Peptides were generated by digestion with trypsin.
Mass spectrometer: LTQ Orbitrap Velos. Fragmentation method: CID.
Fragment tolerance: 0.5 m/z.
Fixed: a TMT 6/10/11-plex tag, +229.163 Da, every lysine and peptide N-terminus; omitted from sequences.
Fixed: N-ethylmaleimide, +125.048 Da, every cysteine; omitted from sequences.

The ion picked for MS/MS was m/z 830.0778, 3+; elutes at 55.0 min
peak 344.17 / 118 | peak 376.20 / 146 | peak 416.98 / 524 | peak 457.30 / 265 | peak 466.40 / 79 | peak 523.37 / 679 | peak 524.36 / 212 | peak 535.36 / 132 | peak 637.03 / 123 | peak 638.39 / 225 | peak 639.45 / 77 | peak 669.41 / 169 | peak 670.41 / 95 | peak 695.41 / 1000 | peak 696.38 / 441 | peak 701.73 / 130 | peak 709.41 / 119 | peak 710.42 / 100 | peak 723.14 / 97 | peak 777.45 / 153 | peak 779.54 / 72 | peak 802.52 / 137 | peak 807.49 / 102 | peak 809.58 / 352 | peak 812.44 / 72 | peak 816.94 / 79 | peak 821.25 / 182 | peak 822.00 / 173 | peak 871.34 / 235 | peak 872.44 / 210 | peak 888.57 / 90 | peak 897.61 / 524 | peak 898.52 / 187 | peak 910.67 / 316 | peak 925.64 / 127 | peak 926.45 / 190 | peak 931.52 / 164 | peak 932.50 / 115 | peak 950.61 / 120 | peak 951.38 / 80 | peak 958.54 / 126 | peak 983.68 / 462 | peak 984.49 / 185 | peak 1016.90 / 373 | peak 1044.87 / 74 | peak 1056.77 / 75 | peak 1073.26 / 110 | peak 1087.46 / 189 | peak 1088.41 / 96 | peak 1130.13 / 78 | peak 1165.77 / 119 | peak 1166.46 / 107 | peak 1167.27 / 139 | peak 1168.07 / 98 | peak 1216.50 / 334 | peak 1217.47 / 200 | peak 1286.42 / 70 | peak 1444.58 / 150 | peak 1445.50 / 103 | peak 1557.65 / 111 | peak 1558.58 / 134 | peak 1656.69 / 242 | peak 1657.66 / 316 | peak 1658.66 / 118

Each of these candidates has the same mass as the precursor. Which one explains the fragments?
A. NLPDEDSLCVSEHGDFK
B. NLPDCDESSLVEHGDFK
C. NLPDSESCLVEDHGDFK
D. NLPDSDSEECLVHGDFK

NLPDSDSEECLVHGDFK (D).

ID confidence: near certain, 99%
Assignments:
344.17: b1
376.20: y1
416.98: y5++
457.30: b2
466.40: y6++
523.37: y2
524.36: y2 M+1
535.36: b8-H2O++
637.03: y8++
638.39: y3
639.45: y3 M+1
669.41: b4
670.41: b4 M+1
695.41: y4
696.38: y4 M+1
701.73: y9++
723.14: b10++
779.54: b11++
809.58: y11++
871.34: b6
888.57: b13-H2O++
897.61: b13++
910.67: y13++
931.52: y6
932.50: y6 M+1
958.54: b7
983.68: b15++
1016.90: y15++
1056.77: b16++
1073.26: y16++
1087.46: b8
1088.41: b8 M+1
1216.50: b9
1217.47: b9 M+1
1444.58: b10
1445.50: b10 M+1
1557.65: b11
1558.58: b11 M+1
1656.69: b12